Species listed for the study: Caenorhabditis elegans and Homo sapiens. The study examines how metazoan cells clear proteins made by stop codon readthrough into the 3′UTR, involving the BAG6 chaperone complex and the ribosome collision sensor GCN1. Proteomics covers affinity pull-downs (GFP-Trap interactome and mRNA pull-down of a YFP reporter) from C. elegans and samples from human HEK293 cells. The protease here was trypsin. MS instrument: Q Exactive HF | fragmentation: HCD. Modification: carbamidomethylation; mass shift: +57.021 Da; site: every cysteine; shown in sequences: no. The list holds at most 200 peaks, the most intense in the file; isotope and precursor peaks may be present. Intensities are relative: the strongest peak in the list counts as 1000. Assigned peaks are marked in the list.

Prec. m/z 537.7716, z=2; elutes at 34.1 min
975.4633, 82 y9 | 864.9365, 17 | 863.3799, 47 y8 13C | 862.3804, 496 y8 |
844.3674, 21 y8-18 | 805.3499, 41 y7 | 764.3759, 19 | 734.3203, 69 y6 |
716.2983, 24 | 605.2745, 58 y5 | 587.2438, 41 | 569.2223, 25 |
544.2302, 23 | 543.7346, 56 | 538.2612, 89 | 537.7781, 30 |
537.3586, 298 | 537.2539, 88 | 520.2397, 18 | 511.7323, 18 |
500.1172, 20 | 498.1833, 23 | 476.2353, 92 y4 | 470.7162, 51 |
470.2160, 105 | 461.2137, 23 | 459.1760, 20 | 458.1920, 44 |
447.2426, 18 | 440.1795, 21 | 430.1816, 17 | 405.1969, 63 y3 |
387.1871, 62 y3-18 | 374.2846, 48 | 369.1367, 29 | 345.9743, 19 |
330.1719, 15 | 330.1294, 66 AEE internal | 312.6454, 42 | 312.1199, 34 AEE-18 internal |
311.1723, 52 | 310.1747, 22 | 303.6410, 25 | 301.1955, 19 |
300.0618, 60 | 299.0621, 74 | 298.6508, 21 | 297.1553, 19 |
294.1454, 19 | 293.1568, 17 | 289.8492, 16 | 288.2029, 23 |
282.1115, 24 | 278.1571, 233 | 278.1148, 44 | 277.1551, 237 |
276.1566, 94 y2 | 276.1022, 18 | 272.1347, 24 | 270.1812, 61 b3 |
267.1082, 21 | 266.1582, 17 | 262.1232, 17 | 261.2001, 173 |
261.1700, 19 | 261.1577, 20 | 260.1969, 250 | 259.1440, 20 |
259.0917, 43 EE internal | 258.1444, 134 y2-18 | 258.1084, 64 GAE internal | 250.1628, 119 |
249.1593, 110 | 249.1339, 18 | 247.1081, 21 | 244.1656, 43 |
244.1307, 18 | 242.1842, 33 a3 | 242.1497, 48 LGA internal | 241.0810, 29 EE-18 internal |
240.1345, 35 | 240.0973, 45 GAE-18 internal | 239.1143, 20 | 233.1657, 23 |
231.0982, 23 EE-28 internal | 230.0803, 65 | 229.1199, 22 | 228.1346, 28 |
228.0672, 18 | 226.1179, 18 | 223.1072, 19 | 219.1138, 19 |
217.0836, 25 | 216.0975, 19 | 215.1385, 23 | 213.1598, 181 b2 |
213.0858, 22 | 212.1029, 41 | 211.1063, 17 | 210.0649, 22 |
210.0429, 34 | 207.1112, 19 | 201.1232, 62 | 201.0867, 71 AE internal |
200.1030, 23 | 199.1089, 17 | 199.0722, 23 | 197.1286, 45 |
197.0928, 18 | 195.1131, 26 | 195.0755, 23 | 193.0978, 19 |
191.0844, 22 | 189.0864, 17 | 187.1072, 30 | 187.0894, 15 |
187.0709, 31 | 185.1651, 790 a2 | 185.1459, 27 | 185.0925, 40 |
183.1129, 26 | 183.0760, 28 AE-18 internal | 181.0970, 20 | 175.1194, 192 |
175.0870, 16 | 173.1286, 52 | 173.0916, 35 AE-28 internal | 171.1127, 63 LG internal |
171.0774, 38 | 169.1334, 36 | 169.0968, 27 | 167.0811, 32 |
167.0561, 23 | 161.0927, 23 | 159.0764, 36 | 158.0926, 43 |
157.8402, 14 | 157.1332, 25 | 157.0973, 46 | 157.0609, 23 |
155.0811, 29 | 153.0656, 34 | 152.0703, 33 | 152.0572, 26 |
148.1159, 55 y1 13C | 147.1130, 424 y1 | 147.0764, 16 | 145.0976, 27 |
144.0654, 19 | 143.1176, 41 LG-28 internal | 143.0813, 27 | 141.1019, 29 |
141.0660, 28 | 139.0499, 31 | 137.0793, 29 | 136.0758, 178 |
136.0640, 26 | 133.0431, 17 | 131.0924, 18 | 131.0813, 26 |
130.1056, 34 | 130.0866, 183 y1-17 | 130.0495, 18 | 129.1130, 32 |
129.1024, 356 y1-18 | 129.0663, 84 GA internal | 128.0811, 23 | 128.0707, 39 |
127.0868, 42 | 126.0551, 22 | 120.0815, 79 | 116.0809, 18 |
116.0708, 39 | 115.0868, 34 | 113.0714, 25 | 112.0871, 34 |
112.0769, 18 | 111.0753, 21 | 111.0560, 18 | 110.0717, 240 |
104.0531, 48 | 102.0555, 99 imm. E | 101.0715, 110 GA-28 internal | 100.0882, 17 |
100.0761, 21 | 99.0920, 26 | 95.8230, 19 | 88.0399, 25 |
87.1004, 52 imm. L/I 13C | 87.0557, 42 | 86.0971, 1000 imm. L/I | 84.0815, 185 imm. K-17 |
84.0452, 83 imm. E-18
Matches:
  VLGAEEAEEK (confidence 0.99)
Elemental formula: C45H75N11O19; Monoisotopic mass: 1073.5241 Da; Bonds covered: 9 of 9; Protein match: Guanyl-specific ribonuclease pgl-3 (pgl-3, G5EBV6); Organism: Caenorhabditis elegans; Precursor neutral mass: 1073.529 Da; Order not fixed by the main ion series: none